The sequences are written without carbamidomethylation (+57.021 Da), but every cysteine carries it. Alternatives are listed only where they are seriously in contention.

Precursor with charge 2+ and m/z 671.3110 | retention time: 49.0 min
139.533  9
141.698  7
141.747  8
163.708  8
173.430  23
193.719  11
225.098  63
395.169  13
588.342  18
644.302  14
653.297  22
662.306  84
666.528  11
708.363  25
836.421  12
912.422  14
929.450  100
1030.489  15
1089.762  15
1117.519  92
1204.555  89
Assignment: HSSTPNSSEFSR(+6)
Certainty: 85%
Close rivals: other [15%]
Modified residues: a heavy SILAC label on R12; Formula: C48[13C]6H82N18O22; Calculated monoisotopic mass: 1340.6052 Da; Error: +1.6 ppm; Intensity explained: 72%; Bond coverage: 4 of 11; Source protein: Protein SREK1IP1 (SREK1IP1, Q8N9Q2); Protein positions: 143-154; Observed mass: 1340.607 Da
Peak assignments: [(929.45, "y(8)"), (1030.49, "y(9)"), (1117.52, "y(10)"), (1204.56, "y(11)"), (225.10, "b(2)"), (912.42, "y(8)-NH3"), (395.17, "b(4)-H2O"), (662.31, "prec-H2O(2+)")]

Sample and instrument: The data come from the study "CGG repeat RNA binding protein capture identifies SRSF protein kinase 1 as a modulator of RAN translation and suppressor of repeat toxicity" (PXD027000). Sample source (organism): Homo sapiens. Proteolysis was carried out with trypsin. Instrument = Orbitrap Fusion; fragmentation = HCD.